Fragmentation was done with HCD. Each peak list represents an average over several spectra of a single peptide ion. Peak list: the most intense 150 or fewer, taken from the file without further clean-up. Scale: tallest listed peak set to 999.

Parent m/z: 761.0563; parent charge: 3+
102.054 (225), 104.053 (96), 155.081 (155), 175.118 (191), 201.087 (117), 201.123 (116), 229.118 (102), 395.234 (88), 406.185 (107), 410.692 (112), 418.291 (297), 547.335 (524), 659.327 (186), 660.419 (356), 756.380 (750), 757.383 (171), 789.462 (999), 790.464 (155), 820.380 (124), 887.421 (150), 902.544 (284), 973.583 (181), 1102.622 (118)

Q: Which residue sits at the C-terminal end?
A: R (arginine).

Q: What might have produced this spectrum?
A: (+304.21)-LELELAEVEMPGLM(+15.99)AC(+57.02)R 95%

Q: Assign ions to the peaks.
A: 102.054 imm E, 104.053 imm M, 155.081 int PG, 175.118 y1, 201.087 int AE, 201.123 int EV-CO, 229.118 int EV, 406.185 y3, 410.692 y7++, 418.291 b1, 547.335 b2, 659.327 y6-CH4SO, 660.419 b3, 756.380 y7-CH4SO, 757.383 y7-CH4SO 13C, 789.462 b4, 790.464 b4 13C, 820.380 y7, 887.421 y8-CH4SO, 902.544 b5, 973.583 b6, 1102.622 b7

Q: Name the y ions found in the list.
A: y1, y3 and y7.